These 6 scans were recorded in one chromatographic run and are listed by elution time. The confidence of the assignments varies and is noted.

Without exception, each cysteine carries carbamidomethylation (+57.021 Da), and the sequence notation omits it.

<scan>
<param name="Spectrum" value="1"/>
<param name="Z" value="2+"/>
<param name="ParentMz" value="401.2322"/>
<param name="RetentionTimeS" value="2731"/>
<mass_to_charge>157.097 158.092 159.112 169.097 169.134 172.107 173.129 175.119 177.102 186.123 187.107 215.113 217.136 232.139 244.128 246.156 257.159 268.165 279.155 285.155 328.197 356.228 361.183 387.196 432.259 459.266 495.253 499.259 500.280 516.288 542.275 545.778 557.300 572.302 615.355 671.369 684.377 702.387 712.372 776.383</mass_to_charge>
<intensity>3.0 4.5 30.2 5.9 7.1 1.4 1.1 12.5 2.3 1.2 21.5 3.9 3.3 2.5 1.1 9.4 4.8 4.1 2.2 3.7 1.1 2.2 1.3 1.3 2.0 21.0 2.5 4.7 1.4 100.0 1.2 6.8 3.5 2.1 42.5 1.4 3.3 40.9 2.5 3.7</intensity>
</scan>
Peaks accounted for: 175.119: y1; 232.139: y2; 459.266: y5; 516.288: y6; 615.355: y7; 702.387: y8; 187.107: b2; 158.092: y1-NH3; 215.113: y2-NH3; 328.197: y3-NH3; 499.259: y6-NH3; 684.377: y8-H2O; 169.097: b2-H2O; 268.165: b3-H2O; 159.112: a2; 157.097: int. VG; 244.128: int. SVG; 285.155: int. GGGL
Best hit: VSVGGGLGR
Probability correct: 0.99
PTMs: none
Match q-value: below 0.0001
Neutral mass: 800.450 Da

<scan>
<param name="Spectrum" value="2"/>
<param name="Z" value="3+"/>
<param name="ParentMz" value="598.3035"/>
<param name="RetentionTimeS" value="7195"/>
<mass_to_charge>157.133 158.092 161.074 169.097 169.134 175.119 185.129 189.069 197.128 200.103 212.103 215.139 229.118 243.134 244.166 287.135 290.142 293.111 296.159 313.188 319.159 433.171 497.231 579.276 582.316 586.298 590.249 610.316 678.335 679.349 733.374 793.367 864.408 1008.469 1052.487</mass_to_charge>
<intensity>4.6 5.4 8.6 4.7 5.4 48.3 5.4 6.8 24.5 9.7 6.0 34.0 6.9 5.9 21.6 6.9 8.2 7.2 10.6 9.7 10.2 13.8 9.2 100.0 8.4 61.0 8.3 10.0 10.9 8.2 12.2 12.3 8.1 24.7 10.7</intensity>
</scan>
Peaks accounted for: 319.159: y3; 579.276: y5; 290.142: y5++; 678.335: y6; 793.367: y7; 1052.487: y10; 243.134: b2; 296.159: b3-H2O; 610.316: b6-H2O; 215.139: a2; 287.135: int. AQS; 313.188: int. LAQ; 433.171: int. PYGD
Best hit: ELAQSVLGTTDVPYGDK
Probability correct: 0.90
PTMs: none
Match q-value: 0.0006
Neutral mass: 1791.889 Da

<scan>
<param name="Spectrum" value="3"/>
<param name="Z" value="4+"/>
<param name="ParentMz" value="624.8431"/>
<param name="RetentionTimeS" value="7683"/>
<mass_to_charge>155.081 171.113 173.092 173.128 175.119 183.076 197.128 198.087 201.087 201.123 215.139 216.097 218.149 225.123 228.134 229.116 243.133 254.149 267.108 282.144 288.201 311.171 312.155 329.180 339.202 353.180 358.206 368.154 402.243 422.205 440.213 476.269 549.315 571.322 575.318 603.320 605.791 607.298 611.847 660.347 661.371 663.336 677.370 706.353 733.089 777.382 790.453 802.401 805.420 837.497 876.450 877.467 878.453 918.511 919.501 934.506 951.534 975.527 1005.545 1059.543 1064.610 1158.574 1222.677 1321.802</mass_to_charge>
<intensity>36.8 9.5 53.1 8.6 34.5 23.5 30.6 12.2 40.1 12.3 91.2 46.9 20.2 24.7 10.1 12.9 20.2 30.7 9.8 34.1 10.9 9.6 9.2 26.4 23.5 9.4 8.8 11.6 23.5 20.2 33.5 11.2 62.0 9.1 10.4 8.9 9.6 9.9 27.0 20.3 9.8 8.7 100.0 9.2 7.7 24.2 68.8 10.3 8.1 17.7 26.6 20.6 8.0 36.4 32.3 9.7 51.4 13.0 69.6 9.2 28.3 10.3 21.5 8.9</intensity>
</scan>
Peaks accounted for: 218.149: y2; 837.497: y8; 951.534: y9; 476.269: y9++; 1064.610: y10; 1222.677: y12; 611.847: y12++; 661.371: y13++; 201.087: b2; 201.123: y2-NH3; 934.506: y9-NH3; 183.076: b2-H2O; 282.144: b3-H2O; 353.180: b4-H2O; 1158.574: b11-NH3; 173.092: a2; 311.171: int. TIN-H2O; 329.180: int. TIN; 339.202: int. PLQ; 368.154: int. TEH
Best hit: EAVATEHPLQVVGTINANHALLAK
Probability correct: 0.90
PTMs: none
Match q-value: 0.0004
Neutral mass: 2495.343 Da

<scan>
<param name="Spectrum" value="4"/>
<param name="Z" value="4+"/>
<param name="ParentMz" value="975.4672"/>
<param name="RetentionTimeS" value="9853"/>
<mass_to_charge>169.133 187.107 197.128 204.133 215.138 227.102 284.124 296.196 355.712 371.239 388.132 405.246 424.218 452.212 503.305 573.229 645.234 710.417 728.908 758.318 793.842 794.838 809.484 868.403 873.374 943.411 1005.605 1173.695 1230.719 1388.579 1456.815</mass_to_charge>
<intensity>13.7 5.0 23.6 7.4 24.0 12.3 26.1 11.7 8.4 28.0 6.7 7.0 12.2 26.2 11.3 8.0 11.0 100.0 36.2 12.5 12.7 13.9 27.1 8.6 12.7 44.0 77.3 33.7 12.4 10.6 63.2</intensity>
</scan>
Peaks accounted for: 371.239: y3; 710.417: y6; 355.712: y6++; 809.484: y7; 405.246: y7++; 1005.605: y9; 503.305: y9++; 1173.695: y11; 1230.719: y12; 1456.815: y14; 728.908: y14++; 943.411: b8; 758.318: b13++; 793.842: b14++; 169.133: int. PV-CO; 197.128: int. PV; 227.102: int. PE; 284.124: int. PEG; 296.196: int. PVV; 388.132: int. EEE; 452.212: int. PEGPA; 573.229: int. PSMEQ
Best hit: MQFQHAEAPSMEQAVAGEEEELPEGPAPVVPLEPVR
Probability correct: 0.90
PTMs: none
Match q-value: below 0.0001
Neutral mass: 3897.840 Da

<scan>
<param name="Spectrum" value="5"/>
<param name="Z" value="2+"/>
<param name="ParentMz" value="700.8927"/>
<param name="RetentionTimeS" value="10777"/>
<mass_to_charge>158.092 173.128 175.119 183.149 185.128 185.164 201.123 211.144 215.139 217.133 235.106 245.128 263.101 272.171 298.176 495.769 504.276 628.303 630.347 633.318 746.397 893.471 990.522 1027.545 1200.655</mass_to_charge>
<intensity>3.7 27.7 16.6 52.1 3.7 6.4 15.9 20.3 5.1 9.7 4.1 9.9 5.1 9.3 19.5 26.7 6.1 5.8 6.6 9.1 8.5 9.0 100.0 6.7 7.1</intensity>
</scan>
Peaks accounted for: 175.119: y1; 504.276: y4; 633.318: y5; 746.397: y6; 893.471: y7; 990.522: y8; 495.769: y8++; 1200.655: y10; 201.123: b2; 298.176: b3; 158.092: y1-NH3; 173.128: a2; 183.149: int. LP-CO; 211.144: int. LP; 217.133: int. PF-CO; 245.128: int. PF
Best hit: SLPIPFLETVER
Probability correct: 0.99
PTMs: none
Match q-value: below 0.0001
Neutral mass: 1399.771 Da

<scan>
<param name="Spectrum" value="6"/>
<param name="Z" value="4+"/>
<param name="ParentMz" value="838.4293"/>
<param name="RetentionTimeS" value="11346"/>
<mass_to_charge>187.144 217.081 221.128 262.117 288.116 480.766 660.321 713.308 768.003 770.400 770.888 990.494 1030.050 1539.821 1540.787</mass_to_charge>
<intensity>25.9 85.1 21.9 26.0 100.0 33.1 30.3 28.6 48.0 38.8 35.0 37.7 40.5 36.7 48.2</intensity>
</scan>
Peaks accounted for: 1539.821: y13; 770.400: y13++; 217.081: b2; 288.116: b3
Best hit: SEAFPTEHFGAPLGGSLIPWIDKELPNGQSR
Probability correct: 0.60
Neutral mass: 3349.688 Da

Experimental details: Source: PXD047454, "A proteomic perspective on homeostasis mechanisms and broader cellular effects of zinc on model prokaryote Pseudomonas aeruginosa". Sample from Pseudomonas aeruginosa PAO1. Experimental condition: material: cells; medium: M9 minimal medium; time: 16 h (mid-log phase). Protease: trypsin. The measurements were made on Q Exactive.